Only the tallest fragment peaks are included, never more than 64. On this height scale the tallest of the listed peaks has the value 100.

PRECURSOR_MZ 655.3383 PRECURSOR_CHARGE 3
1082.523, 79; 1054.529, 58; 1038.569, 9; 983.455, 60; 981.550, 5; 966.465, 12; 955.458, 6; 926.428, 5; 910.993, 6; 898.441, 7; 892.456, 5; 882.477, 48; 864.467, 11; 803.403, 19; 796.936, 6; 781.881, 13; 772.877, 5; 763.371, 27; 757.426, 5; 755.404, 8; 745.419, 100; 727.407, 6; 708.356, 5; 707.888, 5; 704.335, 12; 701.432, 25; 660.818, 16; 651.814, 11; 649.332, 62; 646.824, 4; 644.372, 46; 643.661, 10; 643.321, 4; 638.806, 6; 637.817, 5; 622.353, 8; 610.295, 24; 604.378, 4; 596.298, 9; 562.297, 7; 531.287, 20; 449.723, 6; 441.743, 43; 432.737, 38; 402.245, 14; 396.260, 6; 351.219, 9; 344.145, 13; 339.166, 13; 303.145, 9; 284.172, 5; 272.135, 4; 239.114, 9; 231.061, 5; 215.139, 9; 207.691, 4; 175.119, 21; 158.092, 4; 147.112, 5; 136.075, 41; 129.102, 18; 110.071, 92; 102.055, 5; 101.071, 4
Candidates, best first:
1. YRIESNYGVHTLEINR (0.99)
Modified residues: none; Elemental formula: C86H134N26O27; Mass error: +1.0 ppm; Explained intensity: 80%; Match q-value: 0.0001; From protein: Myomesin-2 (MYOM2, P54296)
Fragment assignments: 175.119 is y(1); 402.245 is y(3); 531.287 is y(4); 644.372 is y(5); 745.419 is y(6); 882.477 is y(7); 441.743 is y(7)++; 981.550 is y(8); 1038.569 is y(9); 562.297 is b(4); 649.332 is b(5); 763.371 is b(6); 926.428 is b(7); 983.455 is b(8); 1082.523 is b(9); 610.295 is b(10)++; 660.818 is b(11)++; 781.881 is b(13)++; 158.092 is y(1)-NH3; 272.135 is y(2)-NH3; 727.407 is y(6)-H2O; 864.467 is y(7)-H2O; 432.737 is y(7)-H2O++; 892.456 is y(15)-NH3++; 303.145 is b(2)-NH3; 651.814 is b(11)-H2O++; 708.356 is b(12)-H2O++; 772.877 is b(13)-H2O++; 898.441 is a(7); 955.458 is a(8); 1054.529 is a(9); 215.139 is TL internal; 239.114 is HT internal; 102.055 is Imm-E; 110.071 is Imm-H; 136.075 is Imm-Y
Probable co-eluting peptide: DDLYVSDAFHK, 2+, precursor 655.31. Ions: 147.112 is y(1); 231.061 is b(2); 284.172 is y(2); 344.145 is b(3); 704.335 is y(6); 803.403 is y(7); 966.465 is y(8)

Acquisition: Sample species: Homo sapiens. Recorded for this sample: material: right atrium biopsy; clinical group: mitral valve regurgitation; fraction: 9. Proteins were proteolysed with trypsin. These are HCD spectra acquired on Q Exactive.